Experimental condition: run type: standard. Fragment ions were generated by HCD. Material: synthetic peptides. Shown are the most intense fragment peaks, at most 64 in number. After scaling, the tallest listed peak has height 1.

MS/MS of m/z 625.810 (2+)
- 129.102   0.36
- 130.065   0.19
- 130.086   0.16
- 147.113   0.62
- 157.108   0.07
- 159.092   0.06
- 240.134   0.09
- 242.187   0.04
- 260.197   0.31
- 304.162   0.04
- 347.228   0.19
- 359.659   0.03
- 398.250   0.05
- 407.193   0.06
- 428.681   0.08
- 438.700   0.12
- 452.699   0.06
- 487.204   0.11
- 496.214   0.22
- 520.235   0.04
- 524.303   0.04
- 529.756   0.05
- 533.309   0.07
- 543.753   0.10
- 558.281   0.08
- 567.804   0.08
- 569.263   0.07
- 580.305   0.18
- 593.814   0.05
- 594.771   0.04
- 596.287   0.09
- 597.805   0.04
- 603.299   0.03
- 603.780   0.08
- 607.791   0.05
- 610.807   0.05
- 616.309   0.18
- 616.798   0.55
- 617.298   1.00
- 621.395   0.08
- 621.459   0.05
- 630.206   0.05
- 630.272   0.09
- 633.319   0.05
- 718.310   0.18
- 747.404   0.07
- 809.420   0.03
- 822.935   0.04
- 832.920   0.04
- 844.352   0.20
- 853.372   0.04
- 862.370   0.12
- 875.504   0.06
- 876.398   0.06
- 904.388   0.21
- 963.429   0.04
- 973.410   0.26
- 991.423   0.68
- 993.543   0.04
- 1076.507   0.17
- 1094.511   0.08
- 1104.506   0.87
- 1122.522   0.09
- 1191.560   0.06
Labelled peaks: 147.11 [y1]; 260.20 [y2]; 347.23 [y3]; 533.31 [y4]; 853.37 [y6]; 1094.51 [y9]; 398.25 [b4]; 558.28 [b5]; 718.31 [b6]; 359.66 [b6^2+]; 904.39 [b7]; 452.70 [b7^2+]; 991.42 [b8]; 496.21 [b8^2+]; 1104.51 [b9]; 129.10 [y1-H2O]; 130.09 [y1-NH3]; 242.19 [y2-H2O]; 1076.51 [y9-H2O]; 973.41 [b8-H2O]; 487.20 [b8-H2O^2+]; 543.75 [b9-H2O^2+]; 876.40 [a7]; 963.43 [a8]; 616.80 [prec-H2O^2+]; 617.30 [prec-NH3^2+]; 159.09 [immonium W]
Candidate peptides: {"RGLAC[+57.0215]C[+57.0215]WSIK": 0.99}
Modifications: carbamidomethylation on C5 and carbamidomethylation on C6; Chemical formula: C53H87N17O14S2; Calculated mass: 1249.6060 Da; Matched intensity: 70%